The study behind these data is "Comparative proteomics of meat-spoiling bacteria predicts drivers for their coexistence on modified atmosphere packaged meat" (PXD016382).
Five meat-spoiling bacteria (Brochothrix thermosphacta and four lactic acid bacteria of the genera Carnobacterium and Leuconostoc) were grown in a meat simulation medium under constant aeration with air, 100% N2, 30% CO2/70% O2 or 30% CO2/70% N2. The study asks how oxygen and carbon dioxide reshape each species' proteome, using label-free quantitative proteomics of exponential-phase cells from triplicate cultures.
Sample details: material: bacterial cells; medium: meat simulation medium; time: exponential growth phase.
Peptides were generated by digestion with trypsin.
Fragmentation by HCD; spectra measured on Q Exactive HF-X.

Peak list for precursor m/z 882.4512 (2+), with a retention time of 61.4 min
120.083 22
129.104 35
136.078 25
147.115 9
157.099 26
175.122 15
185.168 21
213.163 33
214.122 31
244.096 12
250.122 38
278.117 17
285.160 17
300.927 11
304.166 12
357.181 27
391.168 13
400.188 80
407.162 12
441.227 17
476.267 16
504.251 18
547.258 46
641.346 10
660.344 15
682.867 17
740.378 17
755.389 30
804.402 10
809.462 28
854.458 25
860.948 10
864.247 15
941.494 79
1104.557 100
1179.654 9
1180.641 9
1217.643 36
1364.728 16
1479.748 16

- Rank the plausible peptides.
  - [Carbamyl]-IGADFLYSVNSLHER: very likely, 90%

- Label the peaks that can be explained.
  - imm(F), 120.08
- a1, 129.10
- imm(Y), 136.08
- b1, 157.10
- y1, 175.12
- b2, 214.12
- int. GAD, 244.10
- b3, 285.16
- y2, 304.17
- int. GADF, 391.17
- b4, 400.19
- y3, 441.23
- b5, 547.26
- y5, 641.35
- b6, 660.34
- y11(2+), 682.87
- y12(2+), 740.38
- y6, 755.39
- y14(2+), 804.40
- y7, 854.46
- y8, 941.49
- y9, 1104.56
- y10, 1217.64
- y12, 1479.75